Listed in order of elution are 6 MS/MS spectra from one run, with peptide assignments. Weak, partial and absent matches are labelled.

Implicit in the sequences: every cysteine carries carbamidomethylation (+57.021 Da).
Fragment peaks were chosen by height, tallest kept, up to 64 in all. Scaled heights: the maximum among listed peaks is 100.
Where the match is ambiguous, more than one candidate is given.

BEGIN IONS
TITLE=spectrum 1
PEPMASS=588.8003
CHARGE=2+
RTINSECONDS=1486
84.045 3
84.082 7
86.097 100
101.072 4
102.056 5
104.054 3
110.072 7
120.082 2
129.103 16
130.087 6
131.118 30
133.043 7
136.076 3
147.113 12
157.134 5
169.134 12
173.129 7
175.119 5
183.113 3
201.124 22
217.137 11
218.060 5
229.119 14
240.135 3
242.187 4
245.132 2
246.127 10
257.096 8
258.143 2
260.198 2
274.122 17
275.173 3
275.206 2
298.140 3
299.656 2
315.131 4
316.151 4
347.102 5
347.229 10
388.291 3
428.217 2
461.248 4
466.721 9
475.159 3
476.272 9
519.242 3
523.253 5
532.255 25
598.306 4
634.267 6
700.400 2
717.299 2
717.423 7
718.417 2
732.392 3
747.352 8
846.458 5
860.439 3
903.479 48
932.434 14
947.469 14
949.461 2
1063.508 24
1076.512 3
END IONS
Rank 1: ICGEQIESIK
Confidence: high, 99%
What each peak is: 147.11 is y1; 260.20 is y2; 347.23 is y3; 476.27 is y4; 846.46 is y7; 903.48 is y8; 1063.51 is y9; 532.26 is y9^2+; 274.12 is b2; 129.10 is y1-18; 130.09 is y1-17; 242.19 is y2-18; 523.25 is y9-18^2+; 246.13 is a2; 173.13 is int SI-28; 183.11 is int SI-18; 201.12 is int SI; 218.06 is int CG; 315.13 is int GEQ; 347.10 is int CGE; 428.22 is int GEQI; 475.16 is int CGEQ; 84.05 is immonium E-18; 84.08 is immonium K-17; 86.10 is immonium L/I; 101.07 is immonium Q; 102.06 is immonium E; 133.04 is immonium C(cam)

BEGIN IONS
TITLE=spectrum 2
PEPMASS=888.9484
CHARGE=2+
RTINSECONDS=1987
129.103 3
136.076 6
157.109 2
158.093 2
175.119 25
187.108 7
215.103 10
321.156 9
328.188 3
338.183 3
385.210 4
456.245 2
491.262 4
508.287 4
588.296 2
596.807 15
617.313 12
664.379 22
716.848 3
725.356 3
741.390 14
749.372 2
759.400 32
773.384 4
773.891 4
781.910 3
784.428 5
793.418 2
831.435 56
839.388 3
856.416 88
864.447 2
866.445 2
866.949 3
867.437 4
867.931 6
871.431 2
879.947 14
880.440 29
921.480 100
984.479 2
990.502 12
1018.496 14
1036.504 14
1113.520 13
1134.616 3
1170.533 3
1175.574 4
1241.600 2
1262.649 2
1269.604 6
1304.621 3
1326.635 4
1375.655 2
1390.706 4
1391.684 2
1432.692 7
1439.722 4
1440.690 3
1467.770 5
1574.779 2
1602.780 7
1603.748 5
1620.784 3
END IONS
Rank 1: not identified

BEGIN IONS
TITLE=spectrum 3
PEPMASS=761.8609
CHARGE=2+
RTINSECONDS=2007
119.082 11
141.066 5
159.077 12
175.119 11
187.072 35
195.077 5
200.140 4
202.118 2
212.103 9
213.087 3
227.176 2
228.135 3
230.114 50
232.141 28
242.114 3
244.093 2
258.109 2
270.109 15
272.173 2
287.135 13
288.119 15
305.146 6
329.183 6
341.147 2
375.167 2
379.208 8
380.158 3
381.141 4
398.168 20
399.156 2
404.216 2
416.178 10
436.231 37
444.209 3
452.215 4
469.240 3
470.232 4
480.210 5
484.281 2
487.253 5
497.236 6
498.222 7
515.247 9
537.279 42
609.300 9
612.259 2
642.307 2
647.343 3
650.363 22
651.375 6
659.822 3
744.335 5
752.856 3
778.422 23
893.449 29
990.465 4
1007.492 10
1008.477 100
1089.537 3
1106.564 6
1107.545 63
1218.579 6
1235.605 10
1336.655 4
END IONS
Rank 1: unidentified

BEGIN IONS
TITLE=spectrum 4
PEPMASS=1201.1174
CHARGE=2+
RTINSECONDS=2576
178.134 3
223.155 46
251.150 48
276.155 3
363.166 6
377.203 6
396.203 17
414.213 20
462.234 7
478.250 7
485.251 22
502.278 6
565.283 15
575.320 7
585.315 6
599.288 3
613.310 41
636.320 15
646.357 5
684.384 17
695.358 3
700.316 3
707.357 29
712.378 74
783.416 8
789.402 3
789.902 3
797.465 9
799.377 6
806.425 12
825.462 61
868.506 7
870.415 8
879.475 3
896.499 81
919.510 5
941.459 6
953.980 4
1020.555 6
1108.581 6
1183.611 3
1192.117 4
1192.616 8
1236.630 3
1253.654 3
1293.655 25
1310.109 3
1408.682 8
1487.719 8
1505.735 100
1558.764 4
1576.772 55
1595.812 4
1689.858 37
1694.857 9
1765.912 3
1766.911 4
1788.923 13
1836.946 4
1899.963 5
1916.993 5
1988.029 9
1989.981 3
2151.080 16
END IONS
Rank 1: no reliable match

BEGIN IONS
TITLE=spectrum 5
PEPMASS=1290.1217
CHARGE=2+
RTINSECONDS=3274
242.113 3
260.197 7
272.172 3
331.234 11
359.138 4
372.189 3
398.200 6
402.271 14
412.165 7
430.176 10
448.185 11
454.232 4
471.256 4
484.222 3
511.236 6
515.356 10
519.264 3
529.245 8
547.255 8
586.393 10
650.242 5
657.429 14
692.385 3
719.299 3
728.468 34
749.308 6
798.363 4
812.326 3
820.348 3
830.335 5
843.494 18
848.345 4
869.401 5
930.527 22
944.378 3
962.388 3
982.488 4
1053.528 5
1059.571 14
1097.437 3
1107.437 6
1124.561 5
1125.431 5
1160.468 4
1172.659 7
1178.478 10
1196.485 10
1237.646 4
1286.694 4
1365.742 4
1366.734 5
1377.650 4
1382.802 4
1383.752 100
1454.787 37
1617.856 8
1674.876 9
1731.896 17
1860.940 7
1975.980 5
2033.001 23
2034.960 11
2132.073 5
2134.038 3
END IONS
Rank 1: no peptide assigned

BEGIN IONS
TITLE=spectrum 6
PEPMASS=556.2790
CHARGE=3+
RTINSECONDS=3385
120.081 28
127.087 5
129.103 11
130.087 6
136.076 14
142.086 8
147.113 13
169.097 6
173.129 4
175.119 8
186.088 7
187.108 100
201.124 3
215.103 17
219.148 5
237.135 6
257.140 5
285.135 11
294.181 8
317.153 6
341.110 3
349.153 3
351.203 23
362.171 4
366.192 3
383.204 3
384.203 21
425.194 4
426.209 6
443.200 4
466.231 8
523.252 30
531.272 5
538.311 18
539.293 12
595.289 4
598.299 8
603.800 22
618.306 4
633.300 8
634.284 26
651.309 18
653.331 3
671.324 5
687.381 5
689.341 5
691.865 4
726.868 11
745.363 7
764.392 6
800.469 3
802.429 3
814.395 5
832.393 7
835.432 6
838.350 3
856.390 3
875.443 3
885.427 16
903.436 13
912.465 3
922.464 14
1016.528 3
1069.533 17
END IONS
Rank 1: unidentified

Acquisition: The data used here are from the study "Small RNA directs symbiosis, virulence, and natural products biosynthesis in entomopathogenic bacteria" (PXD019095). In terms of species, the sample is from Photorhabdus laumondii. The digest was prepared with trypsin. Acquired on Q Exactive.